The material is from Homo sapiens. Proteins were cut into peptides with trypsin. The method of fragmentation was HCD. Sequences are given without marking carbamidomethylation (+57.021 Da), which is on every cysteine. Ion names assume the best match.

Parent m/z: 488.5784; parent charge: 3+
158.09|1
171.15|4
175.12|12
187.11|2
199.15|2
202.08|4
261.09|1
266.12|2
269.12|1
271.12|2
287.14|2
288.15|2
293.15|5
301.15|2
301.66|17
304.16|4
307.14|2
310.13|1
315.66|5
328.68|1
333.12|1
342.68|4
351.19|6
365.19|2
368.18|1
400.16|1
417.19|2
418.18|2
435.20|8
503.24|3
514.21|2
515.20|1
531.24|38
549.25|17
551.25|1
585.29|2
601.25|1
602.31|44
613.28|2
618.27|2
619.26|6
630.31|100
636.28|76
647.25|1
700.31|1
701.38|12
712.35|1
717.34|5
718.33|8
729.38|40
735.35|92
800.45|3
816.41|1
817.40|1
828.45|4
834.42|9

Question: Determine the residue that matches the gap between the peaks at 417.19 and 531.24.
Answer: The two peaks differ by 114.05; this matches asparagine (N), residue mass 114.04.

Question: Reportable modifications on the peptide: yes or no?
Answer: No modification to report.

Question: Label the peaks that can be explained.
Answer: 630.31 [b5]; 735.35 [y6]; 636.28 [y5]; 602.31 [a5]; 729.38 [b6]; 531.24 [b4]; 549.25 [y4]; 701.38 [a6]; 175.12 [y1]; 834.42 [y7]; 435.20 [y3]; 718.33 [y6-NH3]; 619.26 [y5-NH3]; 717.34 [y6-H2O]; 315.66 [b5(2+)]; 304.16 [y2]; 828.45 [b7]; 171.15 [internal VV-CO]; 202.08 [internal SN]; 503.24 [a4]; 800.45 [a7]; 287.14 [y2-NH3]; 418.18 [y3-NH3]; 271.12 [b2-NH3]; 618.27 [y5-H2O]; 514.21 [b4-NH3]; 288.15 [b2]; 187.11 [internal VS]; 417.19 [b3]; 199.15 [internal VV]; 307.14 [b5-NH3(2+)]; 365.19 [b6(2+)]; 266.12 [b4(2+)]; 301.15 [internal VSN]; 613.28 [b5-NH3]; 158.09 [y1-NH3]; 816.41 [y7-H2O]; 817.40 [y7-NH3]; 368.18 [y6(2+)]; 261.09 [internal ME]; 310.13 [y5-NH3(2+)]; 333.12 [internal SNM]; 712.35 [b6-NH3]

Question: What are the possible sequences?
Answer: MRENVVVSNMER
Conf.: 99%

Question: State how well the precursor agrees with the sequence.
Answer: Error in ppm: +7.7 (calculated m/z 488.5746).

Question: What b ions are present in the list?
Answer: b2, b3, b4, b5, b6 and b7.

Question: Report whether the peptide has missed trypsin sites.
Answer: 1, after R2.